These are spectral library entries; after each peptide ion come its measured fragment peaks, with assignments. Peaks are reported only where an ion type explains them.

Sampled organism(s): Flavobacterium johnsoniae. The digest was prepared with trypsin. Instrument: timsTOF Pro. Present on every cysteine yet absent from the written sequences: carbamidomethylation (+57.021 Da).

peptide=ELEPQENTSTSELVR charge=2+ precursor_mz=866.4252
274.186	13	y2
354.163	17	b3-H2O
372.179	44	b3
387.275	16	y3
579.282	16	b5-H2O
657.291	11	internal PQENTS
671.829	24	y12-H2O(2+)
672.327	66	y12-NH3(2+)
704.400	37	y6
708.325	12	b6-H2O
709.308	30	b6-NH3
726.329	33	b6
791.421	39	y7
840.383	11	b7
892.467	52	y8
924.412	17	b8-NH3
988.496	12	y9-H2O
1006.515	63	y9
1135.558	44	y10
1263.638	21	y11
1360.675	999	y12
1489.718	66	y13
1731.846	360	parent
Estimated probability: 0.99